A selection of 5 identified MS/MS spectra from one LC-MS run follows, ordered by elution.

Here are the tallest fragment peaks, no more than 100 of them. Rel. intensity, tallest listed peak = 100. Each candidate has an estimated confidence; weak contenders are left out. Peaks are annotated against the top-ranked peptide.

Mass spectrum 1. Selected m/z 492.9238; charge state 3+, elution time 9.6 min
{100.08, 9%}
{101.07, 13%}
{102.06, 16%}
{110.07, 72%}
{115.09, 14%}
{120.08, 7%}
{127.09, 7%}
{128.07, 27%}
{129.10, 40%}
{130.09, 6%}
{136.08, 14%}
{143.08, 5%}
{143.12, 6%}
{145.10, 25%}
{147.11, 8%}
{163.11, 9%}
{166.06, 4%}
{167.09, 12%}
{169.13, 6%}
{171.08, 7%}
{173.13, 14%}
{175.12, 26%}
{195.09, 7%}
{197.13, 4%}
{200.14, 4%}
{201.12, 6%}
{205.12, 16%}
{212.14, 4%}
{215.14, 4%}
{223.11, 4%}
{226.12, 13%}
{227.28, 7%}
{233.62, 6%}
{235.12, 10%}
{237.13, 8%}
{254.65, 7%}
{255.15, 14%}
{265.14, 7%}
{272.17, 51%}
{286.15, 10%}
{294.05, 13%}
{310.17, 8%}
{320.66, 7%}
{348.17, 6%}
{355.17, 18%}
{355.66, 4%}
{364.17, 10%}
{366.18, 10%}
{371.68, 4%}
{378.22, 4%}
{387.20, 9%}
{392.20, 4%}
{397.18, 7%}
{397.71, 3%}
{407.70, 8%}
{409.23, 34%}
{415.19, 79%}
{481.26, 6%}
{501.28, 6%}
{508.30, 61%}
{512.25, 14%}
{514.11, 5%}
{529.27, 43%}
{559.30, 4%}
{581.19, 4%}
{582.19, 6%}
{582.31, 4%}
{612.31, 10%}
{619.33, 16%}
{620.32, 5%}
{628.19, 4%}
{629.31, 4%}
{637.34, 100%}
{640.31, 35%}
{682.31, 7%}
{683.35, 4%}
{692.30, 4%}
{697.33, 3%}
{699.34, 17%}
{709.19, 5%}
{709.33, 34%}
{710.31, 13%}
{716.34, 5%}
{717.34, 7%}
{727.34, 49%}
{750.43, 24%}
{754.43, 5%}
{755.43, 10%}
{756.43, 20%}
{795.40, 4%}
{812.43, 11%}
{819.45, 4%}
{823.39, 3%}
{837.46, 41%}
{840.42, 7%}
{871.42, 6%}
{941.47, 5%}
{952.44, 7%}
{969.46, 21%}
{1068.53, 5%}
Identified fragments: {"y1 +R": 175.12, "y2 +P": 272.17, "y3 +H": 409.23, "y3 2+": 205.12, "y4 +V": 508.30, "y4 2+": 254.65, "y5 +E": 637.34, "y6 +I": 750.43, "y7 +S": 837.46, "b2 +RE": 286.15, "b3 +E": 415.19, "b4 +P": 512.25, "b5 +Q": 640.31, "b5 2+": 320.66, "b6 +S": 727.34, "b6 2+": 364.17, "b7 +I": 840.42, "b8 +E": 969.46, "b9 +V": 1068.53, "y2-NH3": 255.15, "y3-NH3": 392.20, "y5-H2O": 619.33, "y5-NH3": 620.32, "y5-H2O 2+": 310.17, "y7-H2O": 819.45, "b3-H2O": 397.18, "b6-H2O": 709.33, "b6-NH3": 710.31, "b6-H2O 2+": 355.17, "b6-NH3 2+": 355.66, "b7-NH3": 823.39, "b8-NH3": 952.44, "a3": 387.20, "a5": 612.31, "a6": 699.34, "a7": 812.43, "a8": 941.47, "int(SI-CO)": 173.13, "int(SI)": 201.12, "int(PQ)": 226.12, "int(HP)": 235.12, "int(VH)": 237.13, "int(EVH-H2O)": 348.17, "int(EVH)": 366.18, "imm Q": 101.07, "imm E": 102.06, "imm H": 110.07}
Plausible peptides:
1. REEPQSIEVHPR (99%)
Molecular formula: C62H101N21O21 | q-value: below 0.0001 | Stretches of unproven order: R1-E2

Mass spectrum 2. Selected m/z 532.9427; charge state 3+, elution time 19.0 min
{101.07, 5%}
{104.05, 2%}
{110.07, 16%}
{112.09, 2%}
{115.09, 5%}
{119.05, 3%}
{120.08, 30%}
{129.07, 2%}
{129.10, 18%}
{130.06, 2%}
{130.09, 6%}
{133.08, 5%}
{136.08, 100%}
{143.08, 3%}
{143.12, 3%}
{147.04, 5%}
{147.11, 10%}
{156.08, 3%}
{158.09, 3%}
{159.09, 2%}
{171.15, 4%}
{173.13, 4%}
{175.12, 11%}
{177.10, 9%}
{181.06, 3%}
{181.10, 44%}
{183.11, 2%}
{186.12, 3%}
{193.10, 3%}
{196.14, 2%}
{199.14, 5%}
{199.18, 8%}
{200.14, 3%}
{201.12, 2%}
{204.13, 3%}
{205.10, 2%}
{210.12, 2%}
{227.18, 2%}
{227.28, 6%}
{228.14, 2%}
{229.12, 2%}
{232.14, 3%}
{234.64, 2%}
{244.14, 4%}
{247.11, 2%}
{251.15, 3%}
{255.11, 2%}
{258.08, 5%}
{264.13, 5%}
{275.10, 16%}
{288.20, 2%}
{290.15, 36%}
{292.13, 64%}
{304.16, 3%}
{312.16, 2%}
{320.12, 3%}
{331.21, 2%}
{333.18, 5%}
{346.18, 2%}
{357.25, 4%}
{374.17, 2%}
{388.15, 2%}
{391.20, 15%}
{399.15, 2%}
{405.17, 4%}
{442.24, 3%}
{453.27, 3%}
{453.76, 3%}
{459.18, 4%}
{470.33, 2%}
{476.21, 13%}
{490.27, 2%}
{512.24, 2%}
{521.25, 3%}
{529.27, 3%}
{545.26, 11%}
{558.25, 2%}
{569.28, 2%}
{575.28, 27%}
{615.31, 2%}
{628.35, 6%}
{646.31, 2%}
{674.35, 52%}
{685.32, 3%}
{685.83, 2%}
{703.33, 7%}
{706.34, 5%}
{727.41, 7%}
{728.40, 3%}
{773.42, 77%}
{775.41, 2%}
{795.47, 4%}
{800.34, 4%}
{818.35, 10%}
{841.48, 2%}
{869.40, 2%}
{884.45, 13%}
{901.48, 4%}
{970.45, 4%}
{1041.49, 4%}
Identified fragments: {"y1 +R": 175.12, "y4 +EQH": 569.28, "y5 +H": 706.34, "y6 +Y": 869.40, "y7 +T": 970.45, "y8 +A": 1041.49, "y8 2+": 521.25, "y11 2+ +DTL": 685.83, "b2 +IL": 227.18, "y1-NH3": 158.09, "y8-H2O 2+": 512.24, "a2": 199.18, "imm Q": 101.07, "imm H": 110.07, "imm R-NH3": 112.09, "imm Y": 136.08}
Plausible peptides:
1. ILDTLATYHEQHR (99%)
Molecular formula: C70H109N21O22 | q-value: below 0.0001 | Stretches of unproven order: D3-L5, E10-H12

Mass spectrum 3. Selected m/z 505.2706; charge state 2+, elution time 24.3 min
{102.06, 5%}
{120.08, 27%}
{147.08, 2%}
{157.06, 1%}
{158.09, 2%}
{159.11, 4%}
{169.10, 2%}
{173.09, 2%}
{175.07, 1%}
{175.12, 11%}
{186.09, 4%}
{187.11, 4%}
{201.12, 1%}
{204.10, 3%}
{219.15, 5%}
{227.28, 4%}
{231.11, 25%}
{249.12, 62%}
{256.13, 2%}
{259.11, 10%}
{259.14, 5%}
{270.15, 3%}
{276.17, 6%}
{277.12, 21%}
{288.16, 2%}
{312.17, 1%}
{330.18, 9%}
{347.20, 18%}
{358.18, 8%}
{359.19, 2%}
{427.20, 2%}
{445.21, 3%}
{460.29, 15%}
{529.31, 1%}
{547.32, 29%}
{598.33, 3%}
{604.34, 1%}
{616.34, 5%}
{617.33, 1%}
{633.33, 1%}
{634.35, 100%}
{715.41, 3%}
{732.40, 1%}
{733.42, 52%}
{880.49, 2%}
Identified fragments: {"y1 +R": 175.12, "y2 +T": 276.17, "y3 +A": 347.20, "y4 +L": 460.29, "y5 +S": 547.32, "y6 +S": 634.35, "y7 +V": 733.42, "y8 +F": 880.49, "b2 +EF": 277.12, "y1-NH3": 158.09, "y2-NH3": 259.14, "y3-NH3": 330.18, "y5-H2O": 529.31, "y6-H2O": 616.34, "y6-NH3": 617.33, "y7-H2O": 715.41, "b2-H2O": 259.11, "b3-H2O": 358.18, "b4-H2O": 445.21, "a1": 102.06, "a2": 249.12, "int(SS-CO)": 147.08, "int(SS-H2O)": 157.06, "int(VS-CO)": 159.11, "int(VS-H2O)": 169.10, "int(AT)": 173.09, "int(SS)": 175.07, "int(VS)": 187.11, "int(SL)": 201.12, "int(SSL-H2O)": 270.15, "int(SSL)": 288.16, "int(SSLA)": 359.19, "imm F": 120.08}
Plausible peptides:
1. EFVSSLATR (99%)
Molecular formula: C44H72N12O15 | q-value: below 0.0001 | Stretches of unproven order: none

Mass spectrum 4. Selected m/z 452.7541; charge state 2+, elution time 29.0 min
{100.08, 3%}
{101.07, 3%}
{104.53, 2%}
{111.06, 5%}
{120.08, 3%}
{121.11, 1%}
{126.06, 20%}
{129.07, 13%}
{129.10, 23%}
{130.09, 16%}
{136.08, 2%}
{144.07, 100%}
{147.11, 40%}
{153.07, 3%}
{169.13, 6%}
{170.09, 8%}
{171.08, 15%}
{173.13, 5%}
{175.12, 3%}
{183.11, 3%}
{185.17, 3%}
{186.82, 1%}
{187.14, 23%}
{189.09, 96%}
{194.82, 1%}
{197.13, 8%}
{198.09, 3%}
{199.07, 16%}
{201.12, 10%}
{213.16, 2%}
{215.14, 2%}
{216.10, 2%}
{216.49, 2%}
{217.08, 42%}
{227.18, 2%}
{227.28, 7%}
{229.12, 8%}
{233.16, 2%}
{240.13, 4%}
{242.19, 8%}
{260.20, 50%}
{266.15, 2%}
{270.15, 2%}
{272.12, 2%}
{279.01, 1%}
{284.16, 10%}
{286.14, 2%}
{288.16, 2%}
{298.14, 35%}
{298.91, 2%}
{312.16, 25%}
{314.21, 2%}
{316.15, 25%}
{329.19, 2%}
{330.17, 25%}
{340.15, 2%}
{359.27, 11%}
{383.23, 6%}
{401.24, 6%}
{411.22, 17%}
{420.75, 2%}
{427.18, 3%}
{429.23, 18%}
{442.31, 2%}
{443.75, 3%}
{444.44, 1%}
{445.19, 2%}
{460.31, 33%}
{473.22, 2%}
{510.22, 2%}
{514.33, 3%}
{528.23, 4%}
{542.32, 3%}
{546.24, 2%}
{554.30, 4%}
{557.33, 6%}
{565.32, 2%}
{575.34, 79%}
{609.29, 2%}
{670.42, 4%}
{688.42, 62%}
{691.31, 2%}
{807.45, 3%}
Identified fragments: {"y1 +K": 147.11, "y2 +L": 260.20, "y3 +V": 359.27, "y4 +T": 460.31, "y5 +D": 575.34, "y6 +I": 688.42, "b2 +DT": 217.08, "b3 +I": 330.17, "b4 +D": 445.19, "b5 +T": 546.24, "y1-H2O": 129.10, "y1-NH3": 130.09, "y2-H2O": 242.19, "y4-H2O": 442.31, "y5-H2O": 557.33, "y6-H2O": 670.42, "b2-H2O": 199.07, "b3-H2O": 312.16, "b4-H2O": 427.18, "b5-H2O": 528.23, "a2": 189.09, "prec-H2O 2+": 443.75, "int(TV-CO)": 173.13, "int(TV-H2O)": 183.11, "int(VL-CO)": 185.17, "int(TI-CO)": 187.14, "int(TI-H2O)": 197.13, "int(TV)": 201.12, "int(VL)": 213.16, "int(TI)": 215.14, "int(ID)": 229.12, "int(DTV-H2O)": 298.14, "int(TVL)": 314.21, "int(DTV)": 316.15, "int(IDTV)": 429.23}
Plausible peptides:
1. DTIDTVLK (99%)
Molecular formula: C39H69N9O15 | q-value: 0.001 | Stretches of unproven order: D1-T2

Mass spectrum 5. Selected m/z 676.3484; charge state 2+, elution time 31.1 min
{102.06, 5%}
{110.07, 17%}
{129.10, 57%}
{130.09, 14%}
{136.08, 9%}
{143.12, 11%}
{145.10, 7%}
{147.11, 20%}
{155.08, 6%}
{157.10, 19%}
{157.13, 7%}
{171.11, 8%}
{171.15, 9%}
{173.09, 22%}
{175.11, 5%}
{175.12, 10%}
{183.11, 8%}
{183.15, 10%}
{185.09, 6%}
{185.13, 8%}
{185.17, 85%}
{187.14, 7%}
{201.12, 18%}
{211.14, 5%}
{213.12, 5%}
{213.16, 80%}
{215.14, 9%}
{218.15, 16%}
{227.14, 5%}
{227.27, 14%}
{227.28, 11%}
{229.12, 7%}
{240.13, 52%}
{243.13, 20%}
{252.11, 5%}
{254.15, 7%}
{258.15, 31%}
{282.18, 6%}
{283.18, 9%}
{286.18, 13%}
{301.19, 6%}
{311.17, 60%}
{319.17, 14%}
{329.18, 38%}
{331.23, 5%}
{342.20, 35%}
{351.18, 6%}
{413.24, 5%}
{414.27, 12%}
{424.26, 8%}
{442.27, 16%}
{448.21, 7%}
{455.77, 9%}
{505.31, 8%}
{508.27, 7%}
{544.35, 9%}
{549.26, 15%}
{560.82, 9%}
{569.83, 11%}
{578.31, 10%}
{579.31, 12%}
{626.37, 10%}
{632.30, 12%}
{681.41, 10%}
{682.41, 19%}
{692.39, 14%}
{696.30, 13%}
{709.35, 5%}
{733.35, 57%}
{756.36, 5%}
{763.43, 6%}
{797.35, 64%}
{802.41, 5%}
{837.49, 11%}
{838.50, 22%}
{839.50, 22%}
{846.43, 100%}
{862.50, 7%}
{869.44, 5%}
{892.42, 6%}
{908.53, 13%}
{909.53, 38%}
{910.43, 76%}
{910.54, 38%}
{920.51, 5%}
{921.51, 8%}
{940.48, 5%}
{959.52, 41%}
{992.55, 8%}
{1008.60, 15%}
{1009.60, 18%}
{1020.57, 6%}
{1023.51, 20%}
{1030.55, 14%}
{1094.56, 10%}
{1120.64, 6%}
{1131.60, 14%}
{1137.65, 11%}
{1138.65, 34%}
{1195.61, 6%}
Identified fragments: {"y1 +R": 175.12, "y3 +SG": 319.17, "y4 +E": 448.21, "y5 +T": 549.26, "y6 +M[Oxidation]": 696.30, "y7 +T": 797.35, "y8 +I": 910.43, "y9 +I": 1023.51, "y10 +A": 1094.56, "y11 +T": 1195.61, "b2 +GV": 157.10, "b3 +T": 258.15, "b4 +A": 329.18, "b5 +I": 442.27, "y6-CH4SO": 632.30, "y7-CH4SO": 733.35, "y8-CH4SO": 846.43, "y8-H2O": 892.42, "y9-CH4SO": 959.52, "y10-CH4SO": 1030.55, "y11-CH4SO": 1131.60, "b3-H2O": 240.13, "b4-H2O": 311.17, "b5-H2O": 424.26, "a2": 129.10, "a4": 301.19, "a5": 414.27, "int(TAI)": 286.18, "imm E": 102.06}
Plausible peptides:
1. GVTAIITM[Oxidation]TESGR (99%)
Molecular formula: C55H98N16O21S | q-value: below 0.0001 | Stretches of unproven order: G1-V2, S11-G12

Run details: Proteolysis was carried out with trypsin. Precursors were fragmented using HCD.